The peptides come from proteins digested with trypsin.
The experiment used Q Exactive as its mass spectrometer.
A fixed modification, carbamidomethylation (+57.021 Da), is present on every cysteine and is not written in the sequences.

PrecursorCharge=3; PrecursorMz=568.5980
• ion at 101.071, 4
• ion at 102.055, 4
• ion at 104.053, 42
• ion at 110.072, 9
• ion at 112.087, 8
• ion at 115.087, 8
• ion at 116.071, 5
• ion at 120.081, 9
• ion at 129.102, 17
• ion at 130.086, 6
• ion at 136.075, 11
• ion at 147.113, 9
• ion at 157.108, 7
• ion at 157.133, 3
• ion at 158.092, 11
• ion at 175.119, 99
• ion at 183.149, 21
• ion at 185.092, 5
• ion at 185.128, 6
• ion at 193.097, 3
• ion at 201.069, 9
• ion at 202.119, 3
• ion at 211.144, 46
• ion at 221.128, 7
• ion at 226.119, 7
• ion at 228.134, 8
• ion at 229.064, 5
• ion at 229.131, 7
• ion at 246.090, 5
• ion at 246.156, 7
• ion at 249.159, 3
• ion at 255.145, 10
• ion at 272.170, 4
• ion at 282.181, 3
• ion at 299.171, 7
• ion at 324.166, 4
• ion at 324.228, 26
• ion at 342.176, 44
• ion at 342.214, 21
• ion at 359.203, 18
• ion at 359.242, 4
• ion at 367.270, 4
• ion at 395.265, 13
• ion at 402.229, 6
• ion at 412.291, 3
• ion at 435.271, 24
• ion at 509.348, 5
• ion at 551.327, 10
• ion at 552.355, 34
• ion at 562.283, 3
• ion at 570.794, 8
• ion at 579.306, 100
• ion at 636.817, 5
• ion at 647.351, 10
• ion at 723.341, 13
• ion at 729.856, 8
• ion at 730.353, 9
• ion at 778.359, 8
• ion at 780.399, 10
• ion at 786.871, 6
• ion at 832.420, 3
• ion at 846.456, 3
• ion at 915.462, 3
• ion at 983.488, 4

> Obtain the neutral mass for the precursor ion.
Subtract 1.00728 from the m/z and multiply the result by 3: 1702.772 Da.

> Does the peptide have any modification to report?
Nope.

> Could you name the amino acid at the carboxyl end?
It is arginine (R).

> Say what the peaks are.
175.119 y1, 435.271 y3, 647.351 y5, 402.229 y6 2+, 579.306 y9 2+, 636.817 y10 2+, 729.856 y12 2+, 786.871 y13 2+, 246.090 b2, 157.108 y1-H2O, 158.092 y1-NH3, 915.462 y7-NH3, 570.794 y9-NH3 2+, 778.359 y13-NH3 2+, 229.064 b2-NH3, 226.119 internal PQ, 723.341 internal PQERPD, 101.071 immonium Q, 102.055 immonium E, 104.053 immonium M, 112.087 immonium R-NH3, 120.081 immonium F, 730.353 y12 2+ 13C

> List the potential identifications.
MNGEDPQERPDFIR 99%

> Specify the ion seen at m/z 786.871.
It is y13 2+ at m/z 786.871: the last 13 residues (NGEDPQERPDFIR), charge 2+.